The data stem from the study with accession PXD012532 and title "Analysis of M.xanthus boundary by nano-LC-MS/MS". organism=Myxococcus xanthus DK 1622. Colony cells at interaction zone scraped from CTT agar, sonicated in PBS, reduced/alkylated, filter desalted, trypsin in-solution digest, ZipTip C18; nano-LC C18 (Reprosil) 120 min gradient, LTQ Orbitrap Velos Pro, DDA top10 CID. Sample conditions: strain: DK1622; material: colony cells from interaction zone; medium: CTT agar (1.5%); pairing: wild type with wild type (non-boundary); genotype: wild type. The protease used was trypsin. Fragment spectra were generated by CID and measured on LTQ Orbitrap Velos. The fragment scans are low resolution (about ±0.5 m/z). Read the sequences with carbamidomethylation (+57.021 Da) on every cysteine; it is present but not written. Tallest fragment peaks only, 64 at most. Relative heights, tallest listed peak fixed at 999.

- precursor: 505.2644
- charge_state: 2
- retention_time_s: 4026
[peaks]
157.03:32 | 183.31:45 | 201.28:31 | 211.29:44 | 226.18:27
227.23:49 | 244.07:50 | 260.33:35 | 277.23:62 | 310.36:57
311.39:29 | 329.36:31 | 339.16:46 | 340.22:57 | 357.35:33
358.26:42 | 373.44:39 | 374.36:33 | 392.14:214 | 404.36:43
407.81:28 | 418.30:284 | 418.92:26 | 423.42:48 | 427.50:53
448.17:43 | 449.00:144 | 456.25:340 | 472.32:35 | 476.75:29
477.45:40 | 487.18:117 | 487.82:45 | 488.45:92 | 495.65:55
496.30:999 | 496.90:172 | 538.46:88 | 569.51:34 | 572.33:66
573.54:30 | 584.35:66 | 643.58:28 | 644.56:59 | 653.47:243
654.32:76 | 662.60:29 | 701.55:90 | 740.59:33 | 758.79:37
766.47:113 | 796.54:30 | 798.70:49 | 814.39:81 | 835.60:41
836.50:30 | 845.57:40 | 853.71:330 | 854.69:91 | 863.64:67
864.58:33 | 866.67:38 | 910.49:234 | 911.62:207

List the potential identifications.
VGSLDDYLK
P(correct): 99%
Other possibilities: n/a

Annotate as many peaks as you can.
m/z 496.30: precursor-H2O++
m/z 853.71: y7+
m/z 653.47: y5+
m/z 910.49: y8+
m/z 766.47: y6+
m/z 854.69: y7+ M+1
m/z 538.46: y4+
m/z 654.32: y5+ M+1
m/z 863.64: b8+
m/z 423.42: y3+
m/z 845.57: b8-H2O+
m/z 260.33: y2+
m/z 472.32: b5+
m/z 569.51: b6-H2O+
m/z 357.35: b4+
m/z 864.58: b8+ M+1
m/z 226.18: b3-H2O+

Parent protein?
adenosine deaminase (MXAN_3029, Q1D7Y5), residues 51 to 59.

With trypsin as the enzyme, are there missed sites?
Count: 0.